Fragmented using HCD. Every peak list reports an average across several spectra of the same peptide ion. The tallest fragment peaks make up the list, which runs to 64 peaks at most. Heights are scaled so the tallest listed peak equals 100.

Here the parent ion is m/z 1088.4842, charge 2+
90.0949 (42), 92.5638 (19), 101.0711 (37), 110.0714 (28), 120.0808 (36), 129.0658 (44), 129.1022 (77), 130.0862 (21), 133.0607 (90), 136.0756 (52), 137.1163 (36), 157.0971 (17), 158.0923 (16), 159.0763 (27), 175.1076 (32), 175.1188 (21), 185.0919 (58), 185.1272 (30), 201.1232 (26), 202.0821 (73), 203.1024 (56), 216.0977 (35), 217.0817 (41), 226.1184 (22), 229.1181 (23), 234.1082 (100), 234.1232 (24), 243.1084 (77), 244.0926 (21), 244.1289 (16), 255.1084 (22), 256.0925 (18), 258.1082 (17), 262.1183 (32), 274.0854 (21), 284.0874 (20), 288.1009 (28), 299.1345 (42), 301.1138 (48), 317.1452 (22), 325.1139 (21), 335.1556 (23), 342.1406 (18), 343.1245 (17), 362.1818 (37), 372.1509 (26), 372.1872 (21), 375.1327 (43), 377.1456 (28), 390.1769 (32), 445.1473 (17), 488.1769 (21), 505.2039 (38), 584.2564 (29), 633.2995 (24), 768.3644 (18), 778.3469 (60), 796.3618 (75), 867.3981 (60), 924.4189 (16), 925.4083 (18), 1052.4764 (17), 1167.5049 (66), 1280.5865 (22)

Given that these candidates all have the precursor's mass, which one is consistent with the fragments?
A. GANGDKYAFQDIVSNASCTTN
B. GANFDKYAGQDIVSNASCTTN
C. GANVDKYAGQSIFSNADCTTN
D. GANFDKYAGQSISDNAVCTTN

Answer: B
Matched b and y ions: 10 for A, 15 for B, 5 for C and 12 for D.

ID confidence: very high, 99%
Fragment ions: a2 (101.07), imm(F) (120.08), b2 (129.07), y1 (133.06), imm(Y) (136.08), int. AS (159.08), int. TT-CO (175.11), int. TT-H2O (185.09), int. DI-CO (201.12), int. SN (202.08), int. TT (203.10), y2-H2O (216.10), y2-NH3 (217.08), int. DI (229.12), y2 (234.11), int. NF-CO (234.12), b3 (243.11), int. QD (244.09), int. DK (244.13), int. NF (262.12), int. GQD (301.11), y3-H2O (317.15), y3 (335.16), a4 (362.18), int. AGQD (372.15), int. VSNA (372.19), int. NFD (377.15), b4 (390.18), b5-NH3 (488.18), b5 (505.20), b11^2+ (584.26), b6 (633.30), a7 (768.36), b7-H2O (778.35), b7 (796.36), b8 (867.40), b9 (924.42), b9 isotope (925.41), b10 (1052.48), b11 (1167.50), b12 (1280.59)